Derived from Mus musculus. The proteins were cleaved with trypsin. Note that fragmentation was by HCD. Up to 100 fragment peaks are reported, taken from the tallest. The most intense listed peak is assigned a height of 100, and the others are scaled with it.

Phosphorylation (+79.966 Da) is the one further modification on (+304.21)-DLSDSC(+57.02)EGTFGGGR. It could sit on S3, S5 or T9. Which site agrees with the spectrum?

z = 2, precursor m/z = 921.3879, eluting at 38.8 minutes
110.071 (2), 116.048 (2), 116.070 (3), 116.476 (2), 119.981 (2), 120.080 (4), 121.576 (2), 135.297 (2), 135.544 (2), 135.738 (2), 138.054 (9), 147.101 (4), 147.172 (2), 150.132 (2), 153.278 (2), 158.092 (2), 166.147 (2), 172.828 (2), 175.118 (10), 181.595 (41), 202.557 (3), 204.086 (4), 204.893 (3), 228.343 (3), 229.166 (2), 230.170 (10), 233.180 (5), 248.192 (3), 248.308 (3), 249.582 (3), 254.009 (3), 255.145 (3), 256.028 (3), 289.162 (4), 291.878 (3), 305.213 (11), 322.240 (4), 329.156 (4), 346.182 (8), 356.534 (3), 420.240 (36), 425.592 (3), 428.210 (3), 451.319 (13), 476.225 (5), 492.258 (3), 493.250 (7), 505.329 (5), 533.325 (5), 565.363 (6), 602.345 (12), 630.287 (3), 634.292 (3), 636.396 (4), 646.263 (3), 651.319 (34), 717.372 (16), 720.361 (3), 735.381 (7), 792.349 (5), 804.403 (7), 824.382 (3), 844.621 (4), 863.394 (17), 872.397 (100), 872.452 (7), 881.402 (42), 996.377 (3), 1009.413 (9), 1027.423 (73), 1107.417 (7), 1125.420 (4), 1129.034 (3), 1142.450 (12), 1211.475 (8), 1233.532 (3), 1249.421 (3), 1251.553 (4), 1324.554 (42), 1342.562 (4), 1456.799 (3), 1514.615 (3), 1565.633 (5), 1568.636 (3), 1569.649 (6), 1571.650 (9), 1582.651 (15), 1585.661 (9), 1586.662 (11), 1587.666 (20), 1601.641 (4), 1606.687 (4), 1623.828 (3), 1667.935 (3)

The site is S3: (+304.21)-DLS(+79.97)DSC(+57.02)EGTFGGGR. y10+ at 1027.423 and y11+ at 1142.450 can be explained by S3 but not by S5. Fits S3, not T9: y7+ at 651.319, y10+ at 1027.423 and y11+ at 1142.450.

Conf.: confident
Interpreted peaks:
- p-H3PO4++, 872.40
- y10+, 1027.42
- y13-H3PO4+, 1324.55
- b1+, 420.24
- y7+, 651.32
- b4-H3PO4+, 717.37
- b3-H3PO4+, 602.35
- y11+, 1142.45
- tag ion, 305.21
- y1+, 175.12
- y10-H2O+, 1009.41
- y12-H3PO4+, 1211.48
- y4+, 346.18
- y5+, 493.25
- b5-H3PO4+, 804.40
- y5-NH3+, 476.23
- b2+, 533.33
- a2+, 505.33
- y11-NH3+, 1125.42
- immonium F, 120.08
- y3+, 289.16
- b9-H3PO4+, 1251.55
- y4-NH3+, 329.16
- y7-NH3+, 634.29
- y1-NH3+, 158.09